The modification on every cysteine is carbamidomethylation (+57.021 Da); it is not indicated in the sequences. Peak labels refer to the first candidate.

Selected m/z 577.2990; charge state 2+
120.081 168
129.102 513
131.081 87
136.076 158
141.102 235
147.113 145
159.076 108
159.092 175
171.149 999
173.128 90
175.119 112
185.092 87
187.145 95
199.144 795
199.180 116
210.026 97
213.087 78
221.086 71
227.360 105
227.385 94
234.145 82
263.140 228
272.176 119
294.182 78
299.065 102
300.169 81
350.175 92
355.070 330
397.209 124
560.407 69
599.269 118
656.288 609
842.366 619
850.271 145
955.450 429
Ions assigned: 147.113 = y1 +K, 234.145 = y2 +S, 397.209 = y3 +Y, 599.269 = y5 +SD, 656.288 = y6 +G, 842.366 = y7 +W, 955.450 = y8 +L, 199.144 = b2 +VV, 129.102 = y1-H2O, 171.149 = a2, 272.176 = internal-LW-CO, 300.169 = internal-LW, 136.076 = Imm-Y, 159.092 = Imm-W
Top candidate: VVLWGSDYSK
Certainty: very high
Modifications: none
Elemental formula: C54H80N12O16
Calculated mass: 1152.5815 Da
Explained intensity: 66%
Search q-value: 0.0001
Observed mass: 1152.583 Da
Order taken from the database: S6-D7

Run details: The sample was taken from Homo sapiens. Conditions of this sample: strain: ARPE-19; material: small extracellular vesicles. Protease used: trypsin. MS/MS acquired on Q Exactive HF.